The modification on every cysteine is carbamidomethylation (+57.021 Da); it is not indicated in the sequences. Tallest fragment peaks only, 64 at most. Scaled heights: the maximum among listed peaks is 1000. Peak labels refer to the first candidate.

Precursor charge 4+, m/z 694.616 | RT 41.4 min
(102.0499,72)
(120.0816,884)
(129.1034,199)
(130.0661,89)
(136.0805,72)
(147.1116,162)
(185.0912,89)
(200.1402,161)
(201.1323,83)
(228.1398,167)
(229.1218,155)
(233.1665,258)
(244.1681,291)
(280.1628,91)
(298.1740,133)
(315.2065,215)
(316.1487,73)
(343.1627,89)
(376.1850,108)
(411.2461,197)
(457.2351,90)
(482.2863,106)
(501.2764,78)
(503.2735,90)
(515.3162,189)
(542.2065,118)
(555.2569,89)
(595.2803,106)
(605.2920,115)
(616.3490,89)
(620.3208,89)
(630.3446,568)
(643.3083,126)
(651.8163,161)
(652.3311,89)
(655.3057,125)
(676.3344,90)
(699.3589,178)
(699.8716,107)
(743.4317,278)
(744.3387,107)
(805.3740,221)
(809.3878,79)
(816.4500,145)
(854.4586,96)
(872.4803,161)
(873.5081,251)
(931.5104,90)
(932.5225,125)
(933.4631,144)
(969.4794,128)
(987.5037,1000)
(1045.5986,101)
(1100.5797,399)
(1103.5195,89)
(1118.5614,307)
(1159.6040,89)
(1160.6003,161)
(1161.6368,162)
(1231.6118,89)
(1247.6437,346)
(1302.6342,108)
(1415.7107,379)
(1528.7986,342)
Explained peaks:
| m/z | ion |
|---|---|
| 120.0816 | imm. F |
| 129.1034 | y1-H2O |
| 147.1116 | y1 |
| 185.0912 | PS internal |
| 200.1402 | b2 |
| 244.1681 | y2 |
| 298.1740 | y3-NH3 |
| 315.2065 | y3 |
| 316.1487 | LDS internal |
| 376.1850 | FID internal |
| 515.3162 | y5 |
| 605.2920 | b5 |
| 630.3446 | y6 |
| 643.3083 | b12-NH3 2+ |
| 651.8163 | b12 2+ |
| 676.3344 | b6 |
| 699.3589 | b13-H2O 2+ |
| 743.4317 | y7 |
| 805.3740 | b7 |
| 854.4586 | y8-H2O |
| 872.4803 | y8 |
| 933.4631 | b8 |
| 969.4794 | y9-H2O |
| 987.5037 | y9 |
| 1100.5797 | y10 |
| 1118.5614 | b10 |
| 1247.6437 | y11 |
| 1302.6342 | b12 |
| 1415.7107 | b13 |
| 1528.7986 | b14 |
Peptide call: KAFEEAEKNAPSIIFIDELDSIAPK
Reliability: low, 50%
Alternative assignments: KAFEEAEKNAPSIIFIDEIDSIAPK [low, 50%]
The I/L forms fit the peaks equally well.
Precursor neutral mass: 2774.435 Da

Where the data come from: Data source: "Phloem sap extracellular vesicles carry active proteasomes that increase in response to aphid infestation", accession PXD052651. The sample analysed here came from Cucumis melo var. momordica. Sample details: material: phloem sap extracellular vesicles. The proteins had been digested by trypsin. Run on TripleTOF 5600.